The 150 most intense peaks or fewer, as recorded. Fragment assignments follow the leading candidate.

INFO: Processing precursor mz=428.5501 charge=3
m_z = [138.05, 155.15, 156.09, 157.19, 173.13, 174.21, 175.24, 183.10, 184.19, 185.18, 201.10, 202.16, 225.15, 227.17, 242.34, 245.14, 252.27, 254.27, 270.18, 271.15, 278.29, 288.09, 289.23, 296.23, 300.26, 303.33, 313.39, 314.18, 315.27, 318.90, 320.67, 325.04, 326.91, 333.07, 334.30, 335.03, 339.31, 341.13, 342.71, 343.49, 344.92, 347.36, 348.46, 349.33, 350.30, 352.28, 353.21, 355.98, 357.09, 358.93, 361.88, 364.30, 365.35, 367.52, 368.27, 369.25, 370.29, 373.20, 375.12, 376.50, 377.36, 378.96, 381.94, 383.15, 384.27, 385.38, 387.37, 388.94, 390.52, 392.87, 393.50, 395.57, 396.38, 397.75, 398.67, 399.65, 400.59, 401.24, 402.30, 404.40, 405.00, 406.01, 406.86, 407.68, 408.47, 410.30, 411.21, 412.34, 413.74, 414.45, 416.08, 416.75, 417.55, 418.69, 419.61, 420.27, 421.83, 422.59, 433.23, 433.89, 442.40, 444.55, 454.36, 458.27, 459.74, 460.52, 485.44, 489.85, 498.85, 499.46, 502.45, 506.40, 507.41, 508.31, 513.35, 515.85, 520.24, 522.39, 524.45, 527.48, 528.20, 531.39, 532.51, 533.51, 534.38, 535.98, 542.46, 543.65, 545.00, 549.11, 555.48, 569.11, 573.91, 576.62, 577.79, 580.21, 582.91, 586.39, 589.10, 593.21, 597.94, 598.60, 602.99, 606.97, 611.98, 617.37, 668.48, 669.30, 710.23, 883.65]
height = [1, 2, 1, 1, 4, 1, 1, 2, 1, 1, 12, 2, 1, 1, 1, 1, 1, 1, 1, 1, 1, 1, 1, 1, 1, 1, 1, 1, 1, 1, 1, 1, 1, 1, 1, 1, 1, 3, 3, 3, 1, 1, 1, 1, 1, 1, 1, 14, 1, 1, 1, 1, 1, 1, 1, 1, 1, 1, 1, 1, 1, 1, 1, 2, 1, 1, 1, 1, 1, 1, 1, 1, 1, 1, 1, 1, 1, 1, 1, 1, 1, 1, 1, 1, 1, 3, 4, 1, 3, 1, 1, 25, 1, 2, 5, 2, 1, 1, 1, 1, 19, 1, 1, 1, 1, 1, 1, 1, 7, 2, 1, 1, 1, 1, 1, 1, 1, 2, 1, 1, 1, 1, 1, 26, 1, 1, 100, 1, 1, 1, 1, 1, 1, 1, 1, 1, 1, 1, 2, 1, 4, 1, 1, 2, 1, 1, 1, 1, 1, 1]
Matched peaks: 173.13 = a2; 183.10 = b2-H2O; 201.10 = b2; 355.98 = y10-H2O³⁺; 413.74 = y7²⁺; 442.40 = y8²⁺; 498.85 = y9²⁺; 533.51 = y10-H2O²⁺; 542.46 = y10²⁺; 597.94 = y11-H2O²⁺; 606.97 = y11²⁺
Peptide call: AESLGSAHEVQR
Estimated confidence: 0.90
Competing matches: -
Share of listed intensity explained: 63%; Cleavages seen: 5 of 11; Source protein: Spectrin alpha chain (CGI_10025721, K1R401); Residues: 1183-1194; Taxon: Magallana gigas; Neutral mass: 1282.628 Da; Residues whose order the peaks leave open: S6-R12

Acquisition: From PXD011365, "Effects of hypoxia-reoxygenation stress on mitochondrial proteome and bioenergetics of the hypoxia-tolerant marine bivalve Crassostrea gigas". The biological material was derived from Magallana gigas. Experimental condition: material: gill mitochondria. Digestion enzyme: trypsin. These are CID spectra. Expect fragment mass errors of up to 0.5 m/z.